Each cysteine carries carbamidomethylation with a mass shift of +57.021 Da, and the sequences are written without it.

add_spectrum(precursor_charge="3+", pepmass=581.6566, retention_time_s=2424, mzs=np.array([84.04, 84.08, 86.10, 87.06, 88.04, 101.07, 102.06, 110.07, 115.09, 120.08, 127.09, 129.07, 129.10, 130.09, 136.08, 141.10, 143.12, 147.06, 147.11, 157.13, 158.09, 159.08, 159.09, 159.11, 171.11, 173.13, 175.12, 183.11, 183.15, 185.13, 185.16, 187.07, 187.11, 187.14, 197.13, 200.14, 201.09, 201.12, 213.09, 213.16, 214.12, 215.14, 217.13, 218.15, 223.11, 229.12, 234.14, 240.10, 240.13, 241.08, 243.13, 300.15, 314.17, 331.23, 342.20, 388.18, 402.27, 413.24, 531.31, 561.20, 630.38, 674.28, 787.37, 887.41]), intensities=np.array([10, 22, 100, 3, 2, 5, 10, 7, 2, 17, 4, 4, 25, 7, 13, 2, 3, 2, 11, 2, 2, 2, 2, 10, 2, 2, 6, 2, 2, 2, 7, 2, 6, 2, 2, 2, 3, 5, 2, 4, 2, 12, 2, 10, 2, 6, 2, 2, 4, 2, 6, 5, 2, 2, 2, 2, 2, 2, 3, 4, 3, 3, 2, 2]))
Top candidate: LEEQKGSDILVEAIAK
P(correct): 0.99
Could also be: none in contention
Modifications: none | Mass error: +1.0 ppm | Cleavages seen: 8 of 15 | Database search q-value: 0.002 | Order not fixed by the main ion series: L1-E2, E3-D8
Fragment ions:
immonium L/I 86.10
y1-H2O 129.10
immonium K-NH3 84.08
a2 215.14
y1 147.11
immonium E 102.06
immonium E-H2O 84.04
y2 218.15
y1-NH3 130.09
internal LV-CO 185.16
b2 243.13
internal DI 229.12
y2-NH3 201.12
internal VEA 300.15
immonium Q 101.07
internal LV 213.16
y6 630.38
y5 531.31
internal EA 201.09
y2-H2O 200.14
y4 402.27
internal AI-CO 157.13
y3 331.23
internal LVEA 413.24
b8 887.41
internal AI 185.13
internal KGSD 388.18
internal DIL 342.20
immonium D 88.04
internal EAI 314.17

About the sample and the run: Cleaved with trypsin. Spectra were acquired by HCD fragmentation.